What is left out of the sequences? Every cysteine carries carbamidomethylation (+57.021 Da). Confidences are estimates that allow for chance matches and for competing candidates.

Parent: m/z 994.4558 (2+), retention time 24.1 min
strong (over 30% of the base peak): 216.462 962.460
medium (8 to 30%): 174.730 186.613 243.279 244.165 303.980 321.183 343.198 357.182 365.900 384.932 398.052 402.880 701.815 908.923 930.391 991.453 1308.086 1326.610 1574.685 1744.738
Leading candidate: ATVAAGDQPADAEM[Oxidation]RDEPK
How sure: good, 90%
Molecular formula: C80H130N24O33S; Intensity explained: 38%; Backbone bonds with an ion: 5 of 18; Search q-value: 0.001; Protein match: Peptidyl-prolyl cis-trans isomerase FKBP4 (FKBP4, Q9TRY0); Residues: 427-445; Order not shown by the fragments: A1-A4, G6-D7, Q8-D11, A12-E17, P18-K19
Labelled peaks: precursor-CH4SO++ at 962.460, y2 at 244.165, b4 at 343.198, y8 at 991.453, y14 at 1574.685, y12++ at 701.815, b17 at 1744.738

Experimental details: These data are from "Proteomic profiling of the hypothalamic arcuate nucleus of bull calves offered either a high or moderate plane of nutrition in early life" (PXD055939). Species sampled: Bos taurus. Experimental condition: material: hypothalamic arcuate nucleus. Cleaved with trypsin. For these measurements the instrument was Q Exactive HF and fragmentation was done by HCD.